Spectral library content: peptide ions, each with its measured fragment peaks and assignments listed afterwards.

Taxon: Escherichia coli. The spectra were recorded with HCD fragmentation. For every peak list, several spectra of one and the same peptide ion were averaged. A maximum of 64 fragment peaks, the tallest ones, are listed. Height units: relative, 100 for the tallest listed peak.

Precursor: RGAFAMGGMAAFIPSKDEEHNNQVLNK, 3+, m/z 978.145
226.119	10	?
244.130	8	y2-NH3+
261.156	43	y2+
299.172	8	?
313.188	13	int. PSK
374.240	35	y3+
440.202	17	b9++
473.310	11	y4+
475.720	46	b10++
511.239	31	b11++
584.774	7	b12++
748.358	22	b8+
817.896	10	y14-NH3++
820.712	7	?
826.406	50	y14++
829.454	12	y7+
854.071	7	?
879.398	23	b9+
930.111	7	?
950.437	24	b10+
966.509	15	y8+
969.991	11	?
972.476	21	precursor-NH3+++
1021.470	85	b11+
1140.546	15	a12+
1168.538	90	b12+
1179.506	12	?
1224.599	8	y10+
1229.636	7	?
1230.579	8	?
1231.065	8	?
1253.626	49	a13+
1278.573	20	?
1280.100	11	b24++
1281.619	100	b13+
1308.624	7	?
1336.632	8	b25++
1339.625	14	y11+
1392.657	11	?
1505.699	8	?
1554.746	8	y13+
1616.789	8	?
1634.783	25	y14-NH3+
1651.804	95	y14+
Estimated probability: 99%